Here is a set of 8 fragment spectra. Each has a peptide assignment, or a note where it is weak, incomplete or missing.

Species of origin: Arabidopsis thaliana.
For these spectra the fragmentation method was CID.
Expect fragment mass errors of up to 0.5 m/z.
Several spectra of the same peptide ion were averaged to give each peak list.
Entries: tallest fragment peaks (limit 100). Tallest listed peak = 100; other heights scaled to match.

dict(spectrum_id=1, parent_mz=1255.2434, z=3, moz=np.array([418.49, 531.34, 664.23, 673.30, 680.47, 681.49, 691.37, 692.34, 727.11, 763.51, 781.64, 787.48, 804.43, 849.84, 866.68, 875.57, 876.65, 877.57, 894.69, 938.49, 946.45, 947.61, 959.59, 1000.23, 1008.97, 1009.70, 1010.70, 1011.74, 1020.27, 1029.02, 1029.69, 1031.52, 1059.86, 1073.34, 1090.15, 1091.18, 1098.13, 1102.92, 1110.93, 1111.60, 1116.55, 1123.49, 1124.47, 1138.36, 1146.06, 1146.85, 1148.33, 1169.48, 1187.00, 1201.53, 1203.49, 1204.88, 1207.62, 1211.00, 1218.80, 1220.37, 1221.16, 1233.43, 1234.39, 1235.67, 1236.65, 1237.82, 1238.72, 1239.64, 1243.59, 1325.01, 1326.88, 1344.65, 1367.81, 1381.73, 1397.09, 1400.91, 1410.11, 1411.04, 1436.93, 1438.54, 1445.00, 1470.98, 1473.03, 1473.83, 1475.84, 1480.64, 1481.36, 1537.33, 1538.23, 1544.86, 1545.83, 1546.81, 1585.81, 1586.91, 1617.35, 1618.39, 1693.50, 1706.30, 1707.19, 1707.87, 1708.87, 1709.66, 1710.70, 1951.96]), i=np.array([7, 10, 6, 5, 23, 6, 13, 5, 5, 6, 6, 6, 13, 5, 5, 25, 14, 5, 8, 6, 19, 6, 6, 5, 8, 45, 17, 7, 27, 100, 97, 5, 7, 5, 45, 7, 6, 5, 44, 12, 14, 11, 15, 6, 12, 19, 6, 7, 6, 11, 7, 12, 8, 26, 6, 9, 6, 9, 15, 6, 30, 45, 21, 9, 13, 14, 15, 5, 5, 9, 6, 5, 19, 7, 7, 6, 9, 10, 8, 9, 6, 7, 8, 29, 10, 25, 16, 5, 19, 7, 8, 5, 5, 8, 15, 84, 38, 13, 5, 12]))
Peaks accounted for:
m/z 531.34: y5
m/z 691.37: y6
m/z 692.34: y6 M+1
m/z 787.48: y7-NH3
m/z 804.43: y7
m/z 875.57: y8
m/z 876.65: y8 M+1
m/z 946.45: y9
m/z 947.61: y9 M+1
m/z 1020.27: y20-H2O²⁺
m/z 1029.02: y20²⁺
m/z 1090.15: b16²⁺
m/z 1110.93: y21²⁺
m/z 1116.55: y11 or a7
m/z 1146.06: y22²⁺
m/z 1211.00: y23²⁺
m/z 1243.59: b8
m/z 1325.01: b21²⁺
m/z 1326.88: y13
m/z 1344.65: b9
m/z 1367.81: y26²⁺
m/z 1400.91: b23-H2O²⁺
m/z 1410.11: b23²⁺
m/z 1445.00: y28-H2O²⁺ or b24²⁺
m/z 1470.98: y15
m/z 1473.83: b10
m/z 1537.33: b26²⁺
m/z 1544.86: b11
m/z 1545.83: b11 M+1
m/z 1585.81: y16
m/z 1586.91: y16 M+1
m/z 1617.35: b27²⁺
m/z 1707.87: b12
m/z 1708.87: b12 M+1
m/z 1951.96: b14
Best match: [+304.2054]-YC[+57.0215]DDDGNVTEAYPFNLN[+0.9840]GSPLGIAAIC[+57.0215]SPDGR 98%

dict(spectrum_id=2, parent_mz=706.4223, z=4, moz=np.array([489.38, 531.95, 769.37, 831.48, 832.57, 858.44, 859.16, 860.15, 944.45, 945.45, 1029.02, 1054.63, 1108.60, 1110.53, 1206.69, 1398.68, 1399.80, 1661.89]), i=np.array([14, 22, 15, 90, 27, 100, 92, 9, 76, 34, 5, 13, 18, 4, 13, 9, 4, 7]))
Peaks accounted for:
m/z 489.38: b2
m/z 769.37: y4
m/z 831.48: b5
m/z 832.57: b5 M+1
m/z 858.44: y13²⁺ or b13²⁺
m/z 944.45: b6
m/z 945.45: b6 M+1
m/z 1108.60: y7
m/z 1110.53: y17²⁺
m/z 1206.69: b8
Best match: [+304.2054]-ALDLNLYVPVALQLLLTC[+57.0215]GK[+304.2054] 90%

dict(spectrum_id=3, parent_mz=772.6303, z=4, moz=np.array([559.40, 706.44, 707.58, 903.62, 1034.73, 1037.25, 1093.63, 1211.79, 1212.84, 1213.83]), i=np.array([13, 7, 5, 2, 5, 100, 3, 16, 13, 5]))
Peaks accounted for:
m/z 559.40: y5
m/z 706.44: y6
m/z 707.58: y6 M+1
m/z 1037.25: y19²⁺
m/z 1093.63: y20²⁺
m/z 1211.79: b9
m/z 1212.84: b9 M+1
Best match: [+304.2054]-GAQQVNLPVPEGC[+57.0215]TDPVAEN[+0.9840]FDPTAR 20%; else [+304.2054]-GAQQVN[+0.9840]LPVPEGC[+57.0215]TDPVAENFDPTAR 15%; else [+304.2054]-GAQ[+0.9840]QVNLPVPEGC[+57.0215]TDPVAENFDPTAR 10%; else [+304.2054]-GAQQ[+0.9840]VNLPVPEGC[+57.0215]TDPVAENFDPTAR 10%; else other 45%

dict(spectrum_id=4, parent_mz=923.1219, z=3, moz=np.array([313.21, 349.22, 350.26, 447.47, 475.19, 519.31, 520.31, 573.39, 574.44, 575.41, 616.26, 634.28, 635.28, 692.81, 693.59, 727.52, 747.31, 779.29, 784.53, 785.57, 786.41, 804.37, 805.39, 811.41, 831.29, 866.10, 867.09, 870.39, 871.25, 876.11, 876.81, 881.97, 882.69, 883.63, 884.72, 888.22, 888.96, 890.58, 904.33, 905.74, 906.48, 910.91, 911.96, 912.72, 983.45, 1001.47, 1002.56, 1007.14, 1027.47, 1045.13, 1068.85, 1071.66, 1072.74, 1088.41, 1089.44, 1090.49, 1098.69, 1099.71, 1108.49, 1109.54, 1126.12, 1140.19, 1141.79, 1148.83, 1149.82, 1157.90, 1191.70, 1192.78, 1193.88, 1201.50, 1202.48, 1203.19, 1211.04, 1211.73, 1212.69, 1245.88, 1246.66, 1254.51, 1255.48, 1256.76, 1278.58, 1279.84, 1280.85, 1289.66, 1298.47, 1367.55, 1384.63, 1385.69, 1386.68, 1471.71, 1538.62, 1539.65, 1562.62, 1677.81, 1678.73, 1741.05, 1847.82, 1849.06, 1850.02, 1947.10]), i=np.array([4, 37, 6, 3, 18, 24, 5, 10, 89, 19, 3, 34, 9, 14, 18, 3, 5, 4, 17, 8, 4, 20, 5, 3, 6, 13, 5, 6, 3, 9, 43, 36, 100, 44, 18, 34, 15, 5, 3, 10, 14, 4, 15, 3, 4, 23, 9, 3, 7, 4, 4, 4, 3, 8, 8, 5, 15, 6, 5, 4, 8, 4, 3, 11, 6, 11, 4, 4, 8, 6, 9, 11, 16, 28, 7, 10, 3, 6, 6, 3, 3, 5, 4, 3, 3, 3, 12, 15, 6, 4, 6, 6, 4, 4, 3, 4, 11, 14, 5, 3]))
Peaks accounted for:
m/z 349.22: y3
m/z 350.26: y3 M+1
m/z 475.19: b2
m/z 519.31: y5
m/z 520.31: y5 M+1
m/z 574.44: b3
m/z 575.41: b3 M+1
m/z 616.26: y6-H2O
m/z 634.28: y6
m/z 635.28: y6 M+1
m/z 693.59: b11²⁺
m/z 784.53: b5
m/z 785.57: b5 M+1
m/z 804.37: y8
m/z 805.39: y8 M+1
m/z 983.45: y18-H2O²⁺
m/z 1088.41: y20-H2O²⁺
m/z 1141.79: b9
m/z 1256.76: b10
m/z 1278.58: y11-NH3
m/z 1385.69: b11
m/z 1386.68: b11 M+1
Best match: [+304.2054]-GLVPLVGSNN[+0.9840]ESW[+15.9949]C[+57.0215]Q[+0.9840]GLDGLSSR 75%; else [+304.2054]-GLVPLVGSN[+0.9840]NESW[+15.9949]C[+57.0215]Q[+0.9840]GLDGLSSR 25%

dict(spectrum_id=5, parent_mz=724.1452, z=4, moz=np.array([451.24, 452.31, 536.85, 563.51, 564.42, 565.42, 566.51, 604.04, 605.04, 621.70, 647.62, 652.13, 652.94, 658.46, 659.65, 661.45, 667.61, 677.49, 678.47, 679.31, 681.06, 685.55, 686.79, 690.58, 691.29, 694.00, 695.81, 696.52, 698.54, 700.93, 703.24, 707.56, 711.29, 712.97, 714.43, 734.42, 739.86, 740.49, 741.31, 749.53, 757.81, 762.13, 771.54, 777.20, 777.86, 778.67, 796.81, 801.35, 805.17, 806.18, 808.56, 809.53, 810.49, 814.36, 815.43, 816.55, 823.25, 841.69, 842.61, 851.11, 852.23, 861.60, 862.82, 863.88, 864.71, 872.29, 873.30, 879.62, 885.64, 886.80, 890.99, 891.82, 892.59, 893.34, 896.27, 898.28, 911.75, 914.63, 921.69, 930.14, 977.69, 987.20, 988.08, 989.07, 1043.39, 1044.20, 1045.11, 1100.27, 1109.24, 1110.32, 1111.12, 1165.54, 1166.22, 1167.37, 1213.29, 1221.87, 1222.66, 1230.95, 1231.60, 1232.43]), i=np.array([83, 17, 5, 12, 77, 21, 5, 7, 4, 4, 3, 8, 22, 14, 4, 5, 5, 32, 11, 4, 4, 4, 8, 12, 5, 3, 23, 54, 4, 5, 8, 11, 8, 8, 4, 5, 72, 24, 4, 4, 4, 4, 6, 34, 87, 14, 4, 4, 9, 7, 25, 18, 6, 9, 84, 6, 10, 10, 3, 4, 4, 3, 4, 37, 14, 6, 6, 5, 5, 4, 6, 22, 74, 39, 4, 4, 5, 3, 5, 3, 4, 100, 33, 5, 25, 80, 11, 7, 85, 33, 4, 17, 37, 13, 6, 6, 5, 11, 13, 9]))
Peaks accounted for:
m/z 451.24: y1
m/z 452.31: y1 M+1
m/z 564.42: y2
m/z 565.42: y2 M+1
m/z 677.49: y3
m/z 678.47: y3 M+1
m/z 690.58: y9²⁺
m/z 707.56: b10²⁺
m/z 808.56: y4
m/z 814.36: b12²⁺
m/z 921.69: y5
m/z 987.20: b15²⁺
m/z 1043.39: b16²⁺
m/z 1109.24: b17²⁺
m/z 1165.54: b18²⁺
Best match: [+304.2054]-IITHPNFN[+0.9840]GNTLDN[+0.9840]DIMLIK[+304.2054] 65%; else [+304.2054]-IITHPN[+0.9840]FNGNTLDN[+0.9840]DIMLIK[+304.2054] 15%; else [+304.2054]-IITHPNFNGN[+0.9840]TLDN[+0.9840]DIMLIK[+304.2054] 5%; else [+304.2054]-IITHPNFN[+0.9840]GN[+0.9840]TLDNDIMLIK[+304.2054] 5%

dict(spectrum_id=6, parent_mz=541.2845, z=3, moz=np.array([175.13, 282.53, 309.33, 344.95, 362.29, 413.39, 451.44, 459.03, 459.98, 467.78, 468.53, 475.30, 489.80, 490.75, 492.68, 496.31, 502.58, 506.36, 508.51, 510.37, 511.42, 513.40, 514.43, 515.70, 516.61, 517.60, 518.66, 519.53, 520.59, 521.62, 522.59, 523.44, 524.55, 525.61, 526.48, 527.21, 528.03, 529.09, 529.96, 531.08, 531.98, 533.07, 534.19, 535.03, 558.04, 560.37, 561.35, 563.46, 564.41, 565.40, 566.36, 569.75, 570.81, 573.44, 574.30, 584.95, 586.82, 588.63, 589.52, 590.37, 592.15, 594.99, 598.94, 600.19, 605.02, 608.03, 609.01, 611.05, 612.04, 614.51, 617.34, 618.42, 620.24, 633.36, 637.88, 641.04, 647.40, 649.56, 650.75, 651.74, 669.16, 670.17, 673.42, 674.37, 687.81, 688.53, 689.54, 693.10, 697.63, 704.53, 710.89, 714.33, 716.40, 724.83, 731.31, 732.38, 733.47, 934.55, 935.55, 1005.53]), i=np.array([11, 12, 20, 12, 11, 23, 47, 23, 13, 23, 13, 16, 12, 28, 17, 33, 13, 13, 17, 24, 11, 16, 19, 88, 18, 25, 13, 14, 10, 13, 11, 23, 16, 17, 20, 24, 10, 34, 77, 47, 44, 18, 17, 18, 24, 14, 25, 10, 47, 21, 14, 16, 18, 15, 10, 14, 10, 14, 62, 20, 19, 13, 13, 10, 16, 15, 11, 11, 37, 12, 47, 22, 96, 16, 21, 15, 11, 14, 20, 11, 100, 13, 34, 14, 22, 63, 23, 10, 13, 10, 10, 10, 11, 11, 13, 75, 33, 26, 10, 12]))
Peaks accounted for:
m/z 175.13: y1
m/z 309.33: y5²⁺
m/z 362.29: b1
m/z 413.39: y3
m/z 467.78: y7²⁺
m/z 475.30: b2
m/z 517.60: y8²⁺
m/z 560.37: y4
m/z 589.52: b3
m/z 590.37: b3 M+1
m/z 617.34: y5
m/z 618.42: y5 M+1
m/z 688.53: b4
m/z 689.54: b4 M+1
m/z 732.38: y6
m/z 733.47: y6 M+1
m/z 934.55: y7
m/z 935.55: y7 M+1
m/z 1005.53: b6
Best match: [+304.2054]-GLNVW[+15.9949]DGFTHR 99%

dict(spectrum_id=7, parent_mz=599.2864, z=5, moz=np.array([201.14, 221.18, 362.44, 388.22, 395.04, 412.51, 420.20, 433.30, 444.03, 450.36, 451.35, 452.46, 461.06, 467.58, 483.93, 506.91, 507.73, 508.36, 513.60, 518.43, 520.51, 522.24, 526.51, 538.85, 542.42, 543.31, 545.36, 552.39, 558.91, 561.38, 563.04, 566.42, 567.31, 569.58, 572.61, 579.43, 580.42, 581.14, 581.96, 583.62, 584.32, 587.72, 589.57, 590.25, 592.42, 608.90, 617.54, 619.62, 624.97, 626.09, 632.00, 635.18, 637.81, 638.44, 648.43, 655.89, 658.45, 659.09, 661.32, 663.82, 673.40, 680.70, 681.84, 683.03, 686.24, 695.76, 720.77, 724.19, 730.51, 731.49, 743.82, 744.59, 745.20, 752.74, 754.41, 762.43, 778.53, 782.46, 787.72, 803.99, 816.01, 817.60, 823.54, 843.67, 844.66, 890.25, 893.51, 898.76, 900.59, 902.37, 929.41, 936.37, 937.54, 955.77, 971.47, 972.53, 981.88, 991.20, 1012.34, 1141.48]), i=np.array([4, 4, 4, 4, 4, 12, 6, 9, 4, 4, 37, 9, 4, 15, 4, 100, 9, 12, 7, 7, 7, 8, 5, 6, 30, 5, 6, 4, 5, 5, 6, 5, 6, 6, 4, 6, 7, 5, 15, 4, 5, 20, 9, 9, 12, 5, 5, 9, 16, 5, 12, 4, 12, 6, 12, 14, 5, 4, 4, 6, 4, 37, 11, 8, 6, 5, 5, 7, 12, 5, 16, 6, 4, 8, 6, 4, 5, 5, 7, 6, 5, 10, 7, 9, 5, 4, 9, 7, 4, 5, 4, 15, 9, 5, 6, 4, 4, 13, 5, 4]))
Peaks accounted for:
m/z 388.22: a1
m/z 433.30: y1-H2O
m/z 451.35: y1
m/z 452.46: y1 M+1
m/z 506.91: y6²⁺
m/z 542.42: y7²⁺
m/z 566.42: y2
m/z 579.43: b2
m/z 680.70: y9²⁺
m/z 743.82: b10²⁺
m/z 782.46: y11²⁺
m/z 817.60: b11²⁺
m/z 893.51: a5
m/z 991.20: b14²⁺
Best match: [+304.2054]-Q[-17.0265]YNLDN[+0.9840]MM[+15.9949]DGFYIAPAFMDK[+304.2054] 45%; else [+304.2054]-Q[-17.0265]YNLDN[+0.9840]M[+15.9949]MDGFYIAPAFMDK[+304.2054] 30%; else [+304.2054]-Q[-17.0265]YN[+0.9840]LDNM[+15.9949]MDGFYIAPAFMDK[+304.2054] 15%

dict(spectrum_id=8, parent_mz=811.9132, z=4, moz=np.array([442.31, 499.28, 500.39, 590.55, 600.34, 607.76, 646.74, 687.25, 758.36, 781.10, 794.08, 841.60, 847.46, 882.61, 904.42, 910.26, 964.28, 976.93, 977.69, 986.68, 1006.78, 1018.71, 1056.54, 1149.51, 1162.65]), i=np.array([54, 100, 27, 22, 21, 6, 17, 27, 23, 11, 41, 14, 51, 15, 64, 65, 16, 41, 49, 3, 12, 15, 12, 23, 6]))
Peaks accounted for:
m/z 442.31: y4
m/z 499.28: y5
m/z 500.39: y5 M+1
m/z 600.34: y6
m/z 607.76: y12²⁺
m/z 687.25: y7
m/z 758.36: y8
m/z 781.10: y16²⁺
m/z 986.68: y10
m/z 1056.54: b19-H2O²⁺
m/z 1149.51: y22²⁺
Best match: [+304.2054]-AASAAGTIM[+15.9949]TLSSW[+15.9949]ATSSVEEVASTGPGIR 90%